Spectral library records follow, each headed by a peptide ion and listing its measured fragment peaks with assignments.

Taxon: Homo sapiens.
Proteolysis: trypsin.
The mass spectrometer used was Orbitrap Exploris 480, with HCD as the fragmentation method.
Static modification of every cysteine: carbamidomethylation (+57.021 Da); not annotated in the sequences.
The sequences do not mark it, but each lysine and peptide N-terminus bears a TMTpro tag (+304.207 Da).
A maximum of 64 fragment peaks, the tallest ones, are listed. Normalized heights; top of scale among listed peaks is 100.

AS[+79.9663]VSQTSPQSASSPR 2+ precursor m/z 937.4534
BEGIN PEAKS
115.087, 3.0
117.114, 2.7
136.062, 3.2
143.118, 6.9
151.281, 2.8
159.785, 2.8
186.981, 2.7
226.119, 4.1 <internal-PQ>
230.170, 5.8
231.413, 3.0
241.871, 3.0
255.145, 8.0 <y2-NH3>
261.452, 2.9
305.215, 10.2 <whole tag>
335.276, 2.9
335.611, 3.2
342.280, 2.6
348.257, 7.1 <a1>
370.546, 2.9
376.252, 11.7 <b1>
424.186, 2.8
439.100, 8.4
440.269, 3.0
445.273, 7.1 <b2-H3PO4>
451.320, 5.0
463.282, 4.3
516.346, 4.4
544.342, 9.5 <b3-H3PO4>
604.305, 4.8 <y6>
649.389, 3.8
731.440, 4.5
759.433, 5.1 <b5-H3PO4>
829.419, 14.2 <y8>
850.692, 3.5
870.452, 4.1
879.461, 13.5
888.464, 100.0 <p-H3PO4++>
897.469, 40.6
916.448, 5.8 <y9>
947.511, 7.3 <b7-H3PO4>
994.551, 3.0
1017.498, 9.8 <y10>
1145.554, 7.0 <y11>
1232.583, 13.4 <y12>
1242.573, 3.8
1331.655, 11.0 <y13>
1400.676, 8.6 <y14-H3PO4>
1546.747, 7.7
1586.793, 4.1
1601.787, 4.3
1614.773, 6.1
1615.787, 12.6
1617.794, 8.5
1618.798, 19.6
1619.792, 22.1
1620.805, 24.9
1637.819, 4.2
1638.826, 7.8
END PEAKS
How sure: 98%

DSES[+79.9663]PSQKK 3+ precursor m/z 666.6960
BEGIN PEAKS
179.170, 5.9
200.139, 10.0
230.170, 32.1
232.176, 6.2
233.180, 22.4
305.214, 29.3 <whole tag>
388.288, 18.9
420.242, 37.2 <b1>
442.315, 7.1 <y2++>
451.320, 39.1 <y1>
506.343, 7.4 <y3++>
507.273, 10.9 <b2>
568.821, 8.3
598.386, 84.4 <y5++>
608.320, 7.1 <a3>
628.031, 5.7
632.899, 9.4 <y6-H3PO4++>
633.701, 8.1
634.036, 76.4 <p-H3PO4+++>
636.316, 22.2 <b3>
640.040, 61.0
705.337, 100.0 <b4-H3PO4>
723.348, 15.2
725.395, 9.7 <b8-H3PO4++>
740.935, 13.2 <y8-H3PO4++>
798.448, 8.6
834.454, 6.8
835.966, 9.2
861.479, 10.5
863.481, 9.4
863.982, 11.9
869.983, 43.3
870.482, 65.9
872.490, 40.2
872.991, 49.1
878.988, 21.8
879.489, 26.8
881.498, 19.7
883.621, 6.2 <y2>
909.508, 5.8
1034.629, 18.5
1035.626, 20.0
1038.640, 9.9
1039.644, 16.4
1041.647, 14.5
1195.764, 7.4 <y5>
1320.733, 5.9
1560.810, 7.3
1561.799, 9.2 <y8-NH3>
1571.845, 6.5
1573.834, 7.6
1577.821, 27.8
1579.819, 28.8
1583.837, 7.2
1585.840, 17.6
1587.851, 20.0
1589.858, 26.9
1591.858, 17.8
1595.839, 8.5
1597.823, 7.3
1605.846, 8.0
1606.828, 5.9
1607.858, 8.4
1609.857, 6.4
END PEAKS
How sure: 98%

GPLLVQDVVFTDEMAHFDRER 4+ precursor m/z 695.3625
BEGIN PEAKS
110.071, 14.2 <Imm-H>
112.087, 3.2 <Imm-R-NH3>
117.102, 3.7
120.081, 20.0 <Imm-F>
136.076, 5.2
171.149, 2.8
175.119, 13.3 <y1>
187.108, 4.3 <internal-DV-CO>
215.103, 5.7 <internal-DV>
219.149, 3.9
226.082, 5.3
228.134, 8.2 <internal-VQ>
230.170, 4.6
244.093, 17.3 <internal-QD>
304.162, 6.3 <y2>
305.215, 5.6 <whole tag>
314.172, 4.4 <internal-DVV>
325.152, 3.5
326.135, 4.4
343.161, 20.1 <internal-VQD>
343.233, 4.5
362.236, 25.7 <b1>
406.263, 3.6
443.234, 3.5 <y3-NH3>
451.320, 22.1
460.262, 17.0 <y3>
531.251, 8.2 <y8++>
544.378, 24.3 <a3>
548.374, 6.2
550.387, 3.0
571.370, 5.2
572.373, 93.6 <b3>
586.769, 4.4 <y9-H2O++>
595.771, 27.7 <y9++>
631.410, 3.5
653.787, 3.0
657.461, 16.6 <a4>
659.634, 3.2
684.458, 3.5
685.381, 3.9
685.456, 100.0 <b4>
703.810, 14.1 <y11++>
705.329, 3.9 <y5-NH3>
731.428, 2.9
768.833, 5.5 <y12-NH3++>
777.343, 25.8 <y12++>
784.525, 22.6 <b5>
818.368, 4.6 <y13-NH3++>
826.878, 27.1 <y13++>
842.392, 7.6 <y6-NH3>
867.405, 2.9 <y14-H2O++>
876.414, 15.3 <y14++>
876.914, 20.5 <y14++ M+1>
913.430, 6.5 <y7-NH3>
933.924, 20.5 <y15++>
988.950, 3.7 <y16-H2O++>
989.443, 15.8 <y16-NH3++>
997.954, 14.6 <y16++>
1027.607, 4.2 <b7>
1044.468, 5.0 <y8-NH3>
1047.488, 5.4 <y17++>
1173.513, 3.7 <y9-NH3>
1389.587, 4.6 <y11-NH3>
1536.654, 3.8 <y12-NH3>
END PEAKS
How sure: 99%

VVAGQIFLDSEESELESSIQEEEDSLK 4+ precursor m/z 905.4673
BEGIN PEAKS
112.076, 3.2
120.081, 28.3 <Imm-F>
173.129, 3.4
186.087, 6.5 <internal-GQ>
199.071, 5.6 <internal-SE-H2O>
217.082, 8.8 <internal-SE>
230.170, 3.4
233.165, 5.4 <internal-IF-CO>
241.082, 9.1 <internal-EE-H2O>
242.151, 3.5 <internal-QI>
243.134, 5.4 <internal-EL>
257.124, 3.9 <internal-AGQ>
258.108, 5.2 <internal-QE>
259.093, 5.7 <internal-EE>
261.160, 5.3 <internal-IF>
287.698, 3.6
305.215, 4.7 <whole tag>
314.099, 4.9
316.209, 8.0
324.722, 6.6
328.114, 5.8 <internal-SEE-H2O>
330.165, 3.4 <internal-SEL>
346.124, 5.8 <internal-SEE>
370.123, 2.9
376.187, 6.1 <internal-FLD>
376.288, 3.4 <a1>
380.238, 10.9
387.152, 3.3 <internal-QEE>
399.188, 4.2
404.283, 14.3 <b1>
436.780, 20.3
441.198, 3.6
443.141, 3.5
450.317, 2.9
451.320, 72.8 <y1>
459.207, 3.1 <internal-ESEL>
461.152, 3.0 <internal-DSEE>
503.352, 21.9 <b2>
510.315, 10.0
564.404, 22.4 <y2>
566.856, 3.8
567.357, 3.8
574.389, 25.7 <b3>
631.410, 11.5 <b4>
648.439, 4.7
651.437, 23.8 <y3>
731.475, 6.8 <a5>
758.469, 4.5
759.469, 100.0 <b5>
766.464, 18.4 <y4>
790.312, 3.1
844.555, 3.0 <a6>
872.553, 50.8 <b6>
895.508, 11.5 <y5>
1019.622, 21.2 <b7>
1024.549, 10.4 <y6>
1132.706, 10.2 <b8>
1135.581, 3.8 <y7-H2O>
1153.592, 9.3 <y7>
1247.742, 8.5 <b9>
1263.641, 3.0 <y8-H2O>
1264.627, 5.7 <y8-NH3>
1281.652, 6.5 <y8>
1568.801, 2.9 <y11>
END PEAKS
How sure: 99%

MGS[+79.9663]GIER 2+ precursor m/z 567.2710
BEGIN PEAKS
110.071, 2.9
112.087, 4.9 <Imm-R-NH3>
115.086, 1.8
116.070, 2.2
158.092, 3.1 <y1-NH3>
175.119, 26.5 <y1>
226.118, 1.6
230.170, 4.0
233.180, 1.9
269.124, 3.2
287.135, 3.8 <y2-NH3>
296.166, 1.7
304.162, 3.8 <y2>
305.214, 4.4 <whole tag>
310.163, 1.8
408.259, 1.9 <a1>
417.245, 1.5 <y3>
426.198, 1.5
436.255, 6.2 <b1>
451.318, 3.3
474.267, 7.3 <y4>
493.276, 1.5 <b2>
503.279, 3.3
509.277, 3.7
518.281, 100.0 <p-H3PO4++>
527.288, 25.7
538.350, 2.1
562.297, 4.0 <b3-H3PO4>
583.284, 3.1
600.309, 4.3 <y6-H3PO4>
619.319, 14.8 <b4-H3PO4>
637.329, 2.1
704.407, 6.5
731.347, 2.2
732.402, 10.9 <b5-H3PO4>
750.411, 1.9
803.383, 1.8
806.395, 4.0
833.446, 1.5
844.412, 2.8
845.402, 2.1
848.417, 1.6
849.424, 1.8
850.426, 2.8
856.411, 1.8
857.396, 7.1
860.409, 3.1
861.438, 7.5 <b6-H3PO4>
862.418, 5.5
863.415, 5.6
874.420, 31.1
877.429, 11.5
878.430, 23.7
879.435, 26.0
880.438, 35.4
892.432, 4.7
895.440, 2.2
896.444, 3.1
897.449, 3.2
898.450, 4.6
903.420, 1.9
905.422, 1.9
907.427, 2.5
909.431, 2.3
END PEAKS
How sure: 99%